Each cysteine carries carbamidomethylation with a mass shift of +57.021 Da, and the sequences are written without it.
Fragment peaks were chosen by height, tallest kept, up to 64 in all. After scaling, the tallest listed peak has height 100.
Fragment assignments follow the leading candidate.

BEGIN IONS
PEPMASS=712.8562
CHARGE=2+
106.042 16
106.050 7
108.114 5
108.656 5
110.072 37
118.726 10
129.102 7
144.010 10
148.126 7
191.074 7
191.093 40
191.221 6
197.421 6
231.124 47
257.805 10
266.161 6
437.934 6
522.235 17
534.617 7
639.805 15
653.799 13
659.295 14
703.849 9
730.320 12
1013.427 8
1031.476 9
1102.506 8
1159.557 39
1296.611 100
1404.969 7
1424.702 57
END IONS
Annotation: [(522.235, "y5"), (659.295, "y6 +H"), (730.320, "y7 +A"), (1159.557, "y12"), (1296.611, "y13 +H"), (266.161, "b2 +KH"), (639.805, "b13++"), (129.102, "y1-H2O"), (703.849, "p-H2O++"), (1424.702, "p"), (110.072, "imm(H)")]
Candidates:
1. KHGATTVAHGCTGK (prob. 99%)
Elemental formula: C58H97N21O19S
Error: -0.8 ppm
Cleavages seen: 6 of 13
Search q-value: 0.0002
Taxon: Streptomyces rimosus
Residues whose order the peaks leave open: G3-V7, G10-G13

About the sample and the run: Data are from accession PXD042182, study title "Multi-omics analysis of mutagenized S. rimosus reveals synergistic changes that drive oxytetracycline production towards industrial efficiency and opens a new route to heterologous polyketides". The sample is from Streptomyces rimosus subsp. rimosus. The sample: material: cells. Proteolysis was carried out with trypsin. For these measurements the instrument was Q Exactive HF. Note that fragments of known charge are reported as if singly charged.